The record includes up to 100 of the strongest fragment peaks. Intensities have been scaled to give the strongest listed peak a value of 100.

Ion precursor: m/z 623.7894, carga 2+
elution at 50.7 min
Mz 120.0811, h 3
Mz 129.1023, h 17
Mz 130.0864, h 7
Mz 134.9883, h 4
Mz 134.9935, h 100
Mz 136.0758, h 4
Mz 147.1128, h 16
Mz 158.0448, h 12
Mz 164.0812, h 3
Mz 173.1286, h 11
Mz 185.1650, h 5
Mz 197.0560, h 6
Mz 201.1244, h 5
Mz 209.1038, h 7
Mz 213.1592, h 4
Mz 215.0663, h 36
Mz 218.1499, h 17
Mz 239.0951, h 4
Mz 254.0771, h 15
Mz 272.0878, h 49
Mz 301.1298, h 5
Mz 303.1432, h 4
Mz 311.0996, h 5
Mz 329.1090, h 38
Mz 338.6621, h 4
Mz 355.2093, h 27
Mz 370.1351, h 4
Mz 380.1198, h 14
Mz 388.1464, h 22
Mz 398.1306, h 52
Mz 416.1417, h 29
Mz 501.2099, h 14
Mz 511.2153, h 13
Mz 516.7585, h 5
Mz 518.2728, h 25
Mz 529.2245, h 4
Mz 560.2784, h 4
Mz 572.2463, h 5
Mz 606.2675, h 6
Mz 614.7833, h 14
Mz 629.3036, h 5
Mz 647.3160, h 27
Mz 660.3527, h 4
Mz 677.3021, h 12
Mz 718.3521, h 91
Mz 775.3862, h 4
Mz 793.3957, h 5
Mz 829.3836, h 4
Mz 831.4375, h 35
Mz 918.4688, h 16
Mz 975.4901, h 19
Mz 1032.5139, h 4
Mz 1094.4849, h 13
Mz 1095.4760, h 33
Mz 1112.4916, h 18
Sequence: [Formyl]-EGGGSLAEYHAK (highly likely)
PTMs: formylation on the N-terminus | Chemical formula: C53H79N15O20 | Mass error: +1.3 ppm | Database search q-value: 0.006 | From protein: Apolipoprotein A-I (APOA1, P15497) | Protein positions: 206-217 | Measured neutral mass: 1245.564 Da
Matched peaks:
mz,ion
147.11,y1
218.15,y2
355.21,y3
518.27,y4
647.32,y5
718.35,y6
831.44,y7
918.47,y8
975.49,y9
1032.51,y10
516.76,y10^2
158.04,b1
215.07,b2
272.09,b3
329.11,b4
416.14,b5
529.22,b6
129.10,y1-H2O
130.09,y1-NH3
201.12,y2-NH3
629.30,y5-H2O
197.06,b2-H2O
254.08,b3-H2O
311.10,b4-H2O
398.13,b5-H2O
511.22,b6-H2O
388.15,a5
614.78,parent-H2O^2
209.10,internal HA
301.13,internal YH
501.21,internal AEYH
136.08,immonium Y

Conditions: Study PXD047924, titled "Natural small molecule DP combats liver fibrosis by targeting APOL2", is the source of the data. The analysed material came from Homo sapiens. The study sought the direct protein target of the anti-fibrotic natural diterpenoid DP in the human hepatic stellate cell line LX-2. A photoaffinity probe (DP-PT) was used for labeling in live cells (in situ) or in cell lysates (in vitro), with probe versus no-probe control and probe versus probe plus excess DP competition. Experimental condition: strain: LX-2; material: hepatic stellate cell lysate (in vitro labeling); comparison: 20 µM DP-PT probe versus 20 µM DP-PT probe plus 100 µM DP. Proteolytic enzyme: trypsin. Instrument: Q Exactive; fragmentation: HCD.